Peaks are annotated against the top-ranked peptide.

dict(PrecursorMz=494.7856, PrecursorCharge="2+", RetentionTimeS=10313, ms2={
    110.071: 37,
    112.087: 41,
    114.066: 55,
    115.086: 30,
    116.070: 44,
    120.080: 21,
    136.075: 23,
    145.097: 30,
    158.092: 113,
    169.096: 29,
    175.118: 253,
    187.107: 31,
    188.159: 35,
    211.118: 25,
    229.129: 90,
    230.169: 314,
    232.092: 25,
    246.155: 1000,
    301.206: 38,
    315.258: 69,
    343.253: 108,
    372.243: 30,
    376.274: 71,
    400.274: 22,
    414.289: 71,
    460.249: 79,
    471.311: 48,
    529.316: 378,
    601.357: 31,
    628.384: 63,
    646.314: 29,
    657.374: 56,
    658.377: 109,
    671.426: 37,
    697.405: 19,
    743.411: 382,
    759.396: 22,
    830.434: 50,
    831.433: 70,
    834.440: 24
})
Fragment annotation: 175.118 [y1]; 246.155 [y2]; 460.249 [y4]; 646.314 [y6]; 343.253 [b1]; 414.289 [b2]; 529.316 [b3]; 628.384 [b4]; 743.411 [b5]; 158.092 [y1-NH3]; 229.129 [y2-NH3]; 315.258 [a1]; 112.087 [imm R-NH3]; 230.169 [cleaved tag]
What it could be:
1. (tmt)-LADVDAR | 99%
Precursor mass error: +1.5 ppm | Share of listed intensity explained: 75% | Taxon: Chlamydomonas reinhardtii | Measured neutral mass: 987.557 Da | Stretches of unproven order: none

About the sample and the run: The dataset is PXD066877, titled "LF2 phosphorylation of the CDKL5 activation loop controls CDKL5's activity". The specimen is from Chlamydomonas reinhardtii. The study asks how the kinase CDKL5 (LF5) is activated by LF2 and how its loss changes cilia in Chlamydomonas. Purified flagella from wild type and lf5 mutant cells, along with CDKL5 mutant and rescued strains, were compared by TMT-labelled proteomics and phosphoproteomics. Each run holds a TMT mix of several strains. Flagella proteins separated by SDS-PAGE, in-gel trypsin digestion, TMT 6-plex labelling, high-pH reversed-phase fractionation (8 fractions) or Fe-NTA phosphopeptide enrichment; nanoLC C18 on Q Exactive Plus or Orbitrap Fusion. The sample: method: TMT 6-plex, Q Exactive Plus. Digestion was done with trypsin. Fragmentation mode: HCD.